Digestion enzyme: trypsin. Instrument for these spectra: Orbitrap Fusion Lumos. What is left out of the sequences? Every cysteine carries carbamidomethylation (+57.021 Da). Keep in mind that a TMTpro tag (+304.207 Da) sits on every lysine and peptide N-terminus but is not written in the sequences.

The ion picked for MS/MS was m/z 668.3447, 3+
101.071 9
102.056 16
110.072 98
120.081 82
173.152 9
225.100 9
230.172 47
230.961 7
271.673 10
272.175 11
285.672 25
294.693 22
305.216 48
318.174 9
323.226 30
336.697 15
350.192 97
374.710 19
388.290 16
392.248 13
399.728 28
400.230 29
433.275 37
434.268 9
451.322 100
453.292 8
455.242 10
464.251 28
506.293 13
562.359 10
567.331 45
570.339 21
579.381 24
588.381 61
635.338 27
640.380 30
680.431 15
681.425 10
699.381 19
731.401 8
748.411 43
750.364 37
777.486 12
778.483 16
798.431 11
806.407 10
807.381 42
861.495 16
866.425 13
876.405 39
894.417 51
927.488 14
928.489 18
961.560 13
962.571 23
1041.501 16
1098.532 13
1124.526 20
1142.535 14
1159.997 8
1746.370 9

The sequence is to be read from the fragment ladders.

In neutral form, the 3+ precursor at m/z 668.3447 has a mass of 2002.012 Da.

y ladder from the C-terminus, baseline water + proton = 19.018:
y1 451.322: +432.304 = K(+304.21)
y2 588.381: +137.059 = H
y3 748.411: +160.030 = C(+57.02)
y4 861.495: +113.084 = L/I
The whole peptide (MH+) lies 1141.52 above the last y ion, matching a gap, not read here

The b-ion series, read from the N-terminus, with a start of 1.007 (one proton):
b1 392.248: +391.241 = S with the terminal +304.21
b2 506.293: +114.045 = N
b3 635.338: +129.045 = E
b4 750.364: +115.026 = D
b5 807.381: +57.017 = G
b6 894.417: +87.036 = S
b7 1041.501: +147.084 = F
b8 1142.535: +101.034 = T

So the match is SNEDGSFTICHK, and its mass works out to 2002.008 Da. The steps do not tell L from I, so the letters chosen there are not shown by the ladders.

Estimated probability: 99%
Fragment ions: {"E immonium": 102.06, "H immonium": 110.07, "F immonium": 120.08, "y_2^2+": 294.69, "intact tag": 305.22, "y_3^2+": 374.71, "b_1": 392.25, "y_1": 451.32, "b_2": 506.29, "y_2": 588.38, "b_3": 635.34, "y_3": 748.41, "b_4": 750.36, "y_11^2+": 806.41, "b_5": 807.38, "y_4": 861.50, "a_6": 866.43, "b_6-18": 876.41, "b_6": 894.42, "b_7": 1041.50, "b_8-18": 1124.53, "b_8": 1142.54}
Likely co-fragmented peptide: QHEVEIPSPTQK (3+), giving b_2 570.34, y_2 579.38, y_3 680.43, b_3 699.38, y_4 777.49, b_5 927.49